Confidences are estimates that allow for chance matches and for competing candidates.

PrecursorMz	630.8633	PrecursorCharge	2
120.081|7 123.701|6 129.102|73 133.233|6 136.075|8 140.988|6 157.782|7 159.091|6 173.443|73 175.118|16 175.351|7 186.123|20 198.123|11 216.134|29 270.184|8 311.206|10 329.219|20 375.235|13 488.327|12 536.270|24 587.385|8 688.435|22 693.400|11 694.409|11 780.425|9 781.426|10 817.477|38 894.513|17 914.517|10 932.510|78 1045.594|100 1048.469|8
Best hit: SKLDETVISLR
Estimated probability: 99%
Other candidates: n/a
Monoisotopic mass: 1259.7085 Da
Bonds covered: 8 of 10
Protein: Coiled-coil domain containing 185 (Ccdc185, Q3V118)
Measured neutral mass: 1259.712 Da
Stretches of unproven order: S1-K2, S9-L10
Fragment ions:
* 175.118 = y1
* 198.123 = b2-H2O
* 216.134 = b2
* 311.206 = b3-H2O
* 329.219 = b3
* 375.235 = y3
* 488.327 = y4
* 587.385 = y5
* 688.435 = y6
* 817.477 = y7
* 932.510 = y8
* 1045.594 = y9

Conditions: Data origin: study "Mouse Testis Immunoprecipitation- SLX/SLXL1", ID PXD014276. organism=Mus musculus. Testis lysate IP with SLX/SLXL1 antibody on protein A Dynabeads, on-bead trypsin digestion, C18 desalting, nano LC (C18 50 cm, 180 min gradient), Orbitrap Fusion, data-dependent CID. Proteins were subjected to digestion with trypsin. Fragmentation was done with HCD.